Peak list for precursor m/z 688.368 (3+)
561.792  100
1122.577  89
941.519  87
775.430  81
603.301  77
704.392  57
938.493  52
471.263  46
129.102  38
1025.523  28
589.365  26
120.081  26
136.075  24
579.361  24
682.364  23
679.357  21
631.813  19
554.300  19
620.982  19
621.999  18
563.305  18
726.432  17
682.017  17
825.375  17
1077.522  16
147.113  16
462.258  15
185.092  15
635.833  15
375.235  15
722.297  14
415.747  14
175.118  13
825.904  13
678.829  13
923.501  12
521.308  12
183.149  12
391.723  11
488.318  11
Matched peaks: 175.118 (y1), 375.235 (y3), 488.318 (y4), 589.365 (y5), 704.392 (y6), 775.430 (y7), 938.493 (y8), 1025.523 (y9), 1122.577 (y10), 561.792 (y10^2), 579.361 (b5), 726.432 (b6), 941.519 (b8), 471.263 (b8^2), 563.305 (b10^2), 923.501 (b8-18), 462.258 (b8-18^2), 554.300 (b10-18^2), 635.833 (b11-18^2), 682.364 (precursor-18^3), 185.092 (int. PS), 120.081 (imm(F)), 136.075 (imm(Y))
Rank 1: KSHLIFSQPSYADTLISR - 99%
PTMs: none
Molecular formula: C93H147N25O28
Calculated mass: 2062.0847 Da
Matched intensity: 70%
Cleavages seen: 11 of 17
Measured neutral mass: 2062.082 Da

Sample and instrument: Sample details: run type: standard. For these spectra the fragmentation method was HCD. Source: synthetic peptides.